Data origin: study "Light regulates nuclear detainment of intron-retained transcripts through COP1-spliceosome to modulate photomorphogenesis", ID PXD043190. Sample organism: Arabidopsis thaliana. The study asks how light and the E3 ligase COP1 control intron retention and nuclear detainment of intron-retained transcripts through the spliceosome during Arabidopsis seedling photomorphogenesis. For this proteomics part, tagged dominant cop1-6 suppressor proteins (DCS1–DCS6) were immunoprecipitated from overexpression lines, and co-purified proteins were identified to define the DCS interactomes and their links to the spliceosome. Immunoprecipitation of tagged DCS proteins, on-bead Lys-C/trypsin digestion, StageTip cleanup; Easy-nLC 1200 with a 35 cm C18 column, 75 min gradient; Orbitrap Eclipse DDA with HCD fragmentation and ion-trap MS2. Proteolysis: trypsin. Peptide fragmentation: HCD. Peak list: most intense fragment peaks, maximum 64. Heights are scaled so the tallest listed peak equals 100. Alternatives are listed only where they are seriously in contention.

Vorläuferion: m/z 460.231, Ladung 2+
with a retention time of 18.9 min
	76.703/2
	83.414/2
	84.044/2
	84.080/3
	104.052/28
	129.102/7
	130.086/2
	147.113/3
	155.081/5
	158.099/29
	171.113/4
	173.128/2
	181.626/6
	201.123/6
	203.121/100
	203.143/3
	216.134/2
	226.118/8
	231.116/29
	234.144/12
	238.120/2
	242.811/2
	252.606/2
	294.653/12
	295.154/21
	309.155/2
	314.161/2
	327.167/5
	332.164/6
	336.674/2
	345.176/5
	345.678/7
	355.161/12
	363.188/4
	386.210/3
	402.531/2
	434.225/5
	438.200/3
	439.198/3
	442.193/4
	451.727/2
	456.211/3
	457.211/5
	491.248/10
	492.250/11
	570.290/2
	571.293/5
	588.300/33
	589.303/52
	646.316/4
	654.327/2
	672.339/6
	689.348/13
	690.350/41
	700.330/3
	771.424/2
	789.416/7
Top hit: MVTPGAESK
Certainty: 99%
Calculated monoisotopic mass: 918.4481 Da
Intensity explained: 57%
Backbone bonds with an ion: 7 of 8
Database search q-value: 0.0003
Termini: one end was not made by the enzyme
Annotated peaks: 147.11 -> y1, 234.14 -> y2, 363.19 -> y3, 434.23 -> y4, 491.25 -> y5, 588.30 -> y6, 294.65 -> y6++, 689.35 -> y7, 345.18 -> y7++, 231.12 -> b2, 332.16 -> b3, 129.10 -> y1-H2O, 130.09 -> y1-NH3, 216.13 -> y2-H2O, 570.29 -> y6-H2O, 203.12 -> a2, 155.08 -> internal PG, 173.13 -> internal VT-CO, 201.12 -> internal VT, 226.12 -> internal PGA, 327.17 -> internal TPGA, 355.16 -> internal PGAE, 442.19 -> internal PGAES, 84.04 -> imm. E-H2O, 84.08 -> imm. K-NH3, 104.05 -> imm. M